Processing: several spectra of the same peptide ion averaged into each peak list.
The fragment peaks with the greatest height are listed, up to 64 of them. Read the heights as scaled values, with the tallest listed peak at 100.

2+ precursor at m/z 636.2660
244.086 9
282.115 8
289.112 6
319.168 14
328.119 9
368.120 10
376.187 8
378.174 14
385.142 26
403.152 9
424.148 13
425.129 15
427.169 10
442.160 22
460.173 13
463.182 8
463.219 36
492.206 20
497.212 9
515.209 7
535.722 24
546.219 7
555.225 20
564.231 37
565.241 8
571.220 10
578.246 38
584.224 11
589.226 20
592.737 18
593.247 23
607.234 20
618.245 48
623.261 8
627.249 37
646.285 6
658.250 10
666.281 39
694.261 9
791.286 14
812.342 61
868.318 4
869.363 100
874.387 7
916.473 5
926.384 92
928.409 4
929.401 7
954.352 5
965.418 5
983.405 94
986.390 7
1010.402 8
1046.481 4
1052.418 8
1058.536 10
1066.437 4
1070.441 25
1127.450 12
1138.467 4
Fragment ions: 289.112 = b4, 319.168 = y3, 328.119 = b5-H2O, 376.187 = y4, 385.142 = b6-H2O, 403.152 = b6, 442.160 = b7-H2O, 460.173 = b7, 463.219 = y5, 492.206 = y11++, 535.722 = y12++, 555.225 = y13-H2O++, 564.231 = y13++, 578.246 = y6, 584.224 = y14-NH3++, 589.226 = b8-H2O, 592.737 = y14++, 593.247 = y14++ iso1, 607.234 = b8, 627.249 = p-H2O++, 666.281 = a9, 694.261 = b9, 791.286 = b10-H2O, 812.342 = y8, 869.363 = y9, 926.384 = y10, 983.405 = y11, 1052.418 = y12-H2O, 1070.441 = y12, 1127.450 = y13
Possible peptides: {"SGGSGGGFSDSGSGR": "99%"}
PTMs: none
Calculated monoisotopic mass: 1270.5174 Da
Intensity explained: 76%

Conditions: The sample was taken from Zea mays. Tandem mass spectra were obtained by CID.